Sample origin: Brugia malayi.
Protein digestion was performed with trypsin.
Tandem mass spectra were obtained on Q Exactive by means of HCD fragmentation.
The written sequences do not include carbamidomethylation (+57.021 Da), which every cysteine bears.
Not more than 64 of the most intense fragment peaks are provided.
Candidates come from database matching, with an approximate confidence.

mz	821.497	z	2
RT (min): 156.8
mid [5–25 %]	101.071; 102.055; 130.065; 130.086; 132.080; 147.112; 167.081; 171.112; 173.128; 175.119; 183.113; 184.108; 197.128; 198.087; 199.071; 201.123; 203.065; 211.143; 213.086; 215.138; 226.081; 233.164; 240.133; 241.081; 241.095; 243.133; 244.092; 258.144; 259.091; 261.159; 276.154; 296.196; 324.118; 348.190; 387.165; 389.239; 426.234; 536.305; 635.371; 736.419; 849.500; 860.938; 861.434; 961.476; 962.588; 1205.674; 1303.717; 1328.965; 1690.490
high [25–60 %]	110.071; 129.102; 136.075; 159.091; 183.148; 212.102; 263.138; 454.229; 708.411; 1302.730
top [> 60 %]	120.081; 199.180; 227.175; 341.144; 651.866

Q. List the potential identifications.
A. LLLPNEILTVFIEK [0.99]

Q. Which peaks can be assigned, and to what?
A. y_1 147.112 | y_2 276.154 | y_3 389.239 | y_4 536.305 | y_5 635.371 | y_6 736.419 | y_7 849.500 | y_8 962.588 | y_10 1205.674 | y_11 1302.730 | y_11++ 651.866 | y_12++ 708.411 | b_2 227.175 | y_1-H2O 129.102 | y_1-NH3 130.086 | y_2-H2O 258.144 | a_2 199.180 | internal-TV-CO 173.128 | internal-TV-H2O 183.113 | internal-LP-CO 183.148 | internal-PN-CO 184.108 | internal-LT-H2O 197.128 | internal-TV 201.123 | internal-LP 211.143 | internal-PN 212.102 | internal-LT 215.138 | internal-NE-H2O 226.081 | internal-FI-CO 233.164 | internal-EI 243.133 | internal-NE 244.092 | internal-FI 261.159 | internal-PNE 341.144 | internal-TVF 348.190 | internal-LPNE 454.229 | immonium E 102.055 | immonium F 120.081

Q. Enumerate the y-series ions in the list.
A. y1, y2, y3, y4, y5, y6, y7, y8, y10, y11 and y12.